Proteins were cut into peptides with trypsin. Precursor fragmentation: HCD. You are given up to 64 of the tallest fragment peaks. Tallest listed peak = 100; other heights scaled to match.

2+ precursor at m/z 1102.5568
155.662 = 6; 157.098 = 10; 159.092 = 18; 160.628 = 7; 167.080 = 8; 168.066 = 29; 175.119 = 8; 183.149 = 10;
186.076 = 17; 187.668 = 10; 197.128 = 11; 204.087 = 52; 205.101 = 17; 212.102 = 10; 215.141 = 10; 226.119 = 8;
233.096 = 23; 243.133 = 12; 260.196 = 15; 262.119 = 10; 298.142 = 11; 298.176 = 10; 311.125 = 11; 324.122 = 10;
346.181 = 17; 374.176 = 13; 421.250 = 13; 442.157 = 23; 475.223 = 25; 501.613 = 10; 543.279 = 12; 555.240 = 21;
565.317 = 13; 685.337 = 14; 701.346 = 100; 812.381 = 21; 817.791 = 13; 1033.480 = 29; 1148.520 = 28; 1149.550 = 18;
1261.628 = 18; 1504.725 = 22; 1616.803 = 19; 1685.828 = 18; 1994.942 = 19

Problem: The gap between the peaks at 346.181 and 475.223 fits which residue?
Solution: Spacing 129.042 -> glutamate (E), residue mass 129.043.

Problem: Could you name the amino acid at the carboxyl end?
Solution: It is lysine (K).

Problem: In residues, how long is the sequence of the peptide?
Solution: Number of residues: 19.

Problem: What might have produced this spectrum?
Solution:
1. TMLELLNQLDGFQPNDDIK (almost certain, 99%)

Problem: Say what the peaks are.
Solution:
  205.10 a2
  233.10 b2
  260.20 y2
  346.18 b3
  374.18 internal MLE
  442.16 internal PNDD
  475.22 b4
  555.24 internal PNDDI
  701.35 y6
  812.38 y7-NH3
  1033.48 y9
  1148.52 y10
  1261.63 y11
  1616.80 y14

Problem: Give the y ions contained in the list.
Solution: y2, y6, y9, y10, y11 and y14.

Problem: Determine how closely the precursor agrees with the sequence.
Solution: The calculated m/z equals 1102.5488; accordingly, the error equals +7.2 ppm.